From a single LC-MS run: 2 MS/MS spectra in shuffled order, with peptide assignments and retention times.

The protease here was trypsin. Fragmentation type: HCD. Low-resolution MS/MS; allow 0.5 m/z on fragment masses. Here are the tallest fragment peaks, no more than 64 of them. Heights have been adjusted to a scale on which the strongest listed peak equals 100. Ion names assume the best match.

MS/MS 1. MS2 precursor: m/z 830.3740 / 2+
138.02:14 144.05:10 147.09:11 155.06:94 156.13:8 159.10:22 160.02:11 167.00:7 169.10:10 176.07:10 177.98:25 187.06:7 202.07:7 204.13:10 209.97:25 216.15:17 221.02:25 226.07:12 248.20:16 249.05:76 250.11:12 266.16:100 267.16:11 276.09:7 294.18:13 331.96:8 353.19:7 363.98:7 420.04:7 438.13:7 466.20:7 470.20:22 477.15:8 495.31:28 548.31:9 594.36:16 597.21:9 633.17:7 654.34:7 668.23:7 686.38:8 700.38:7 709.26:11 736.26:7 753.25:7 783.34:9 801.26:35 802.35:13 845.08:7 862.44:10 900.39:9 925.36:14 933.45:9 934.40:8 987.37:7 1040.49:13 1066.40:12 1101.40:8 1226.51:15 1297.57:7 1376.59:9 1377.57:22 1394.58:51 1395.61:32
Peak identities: 147.09: y1 +K, 294.18: y2 +F, 495.31: y4 +SN, 594.36: y5 +V, 709.26: y6 +D, 925.36: y8 +SE, 1040.49: y9 +D, 1226.51: y10 +W, 1297.57: y11 +A, 1394.58: y12 +P, 266.16: b2 +HQ, 1066.40: b9, 276.09: y2-H2O, 477.15: y4-H2O, 1376.59: y12-H2O, 1377.57: y12-NH3, 248.20: b2-H2O, 249.05: b2-NH3, 933.45: b8-H2O, 159.10: imm(W), 1395.61: y12 iso1
Interpretation: HQPAWDSEDVSNFK [99%]
tR = 43.8 min

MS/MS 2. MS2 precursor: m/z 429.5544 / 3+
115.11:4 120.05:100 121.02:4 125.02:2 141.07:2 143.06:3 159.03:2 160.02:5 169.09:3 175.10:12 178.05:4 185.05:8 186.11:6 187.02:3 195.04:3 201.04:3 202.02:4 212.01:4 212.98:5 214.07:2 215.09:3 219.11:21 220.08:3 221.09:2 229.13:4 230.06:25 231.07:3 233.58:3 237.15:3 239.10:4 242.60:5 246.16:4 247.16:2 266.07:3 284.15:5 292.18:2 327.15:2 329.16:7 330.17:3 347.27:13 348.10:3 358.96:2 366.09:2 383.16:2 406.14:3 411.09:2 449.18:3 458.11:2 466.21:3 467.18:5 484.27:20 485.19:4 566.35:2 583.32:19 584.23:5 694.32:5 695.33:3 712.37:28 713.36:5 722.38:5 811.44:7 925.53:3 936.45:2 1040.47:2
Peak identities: 175.10: y1 +R, 246.16: y2 +A, 347.27: y3 +T, 484.27: y4 +H, 242.60: y4++, 583.32: y5 +V, 292.18: y5++, 712.37: y6 +E, 811.44: y7 +V, 406.14: y7++, 925.53: y8 +N, 1040.47: y9 +D, 329.16: y3-H2O, 466.21: y4-H2O, 694.32: y6-H2O, 219.11: a2, 120.05: imm(F), 485.19: y4 iso1, 584.23: y5 iso1, 713.36: y6 iso1
Interpretation: FVDNVEVHTAR [99%]
tR = 33.0 min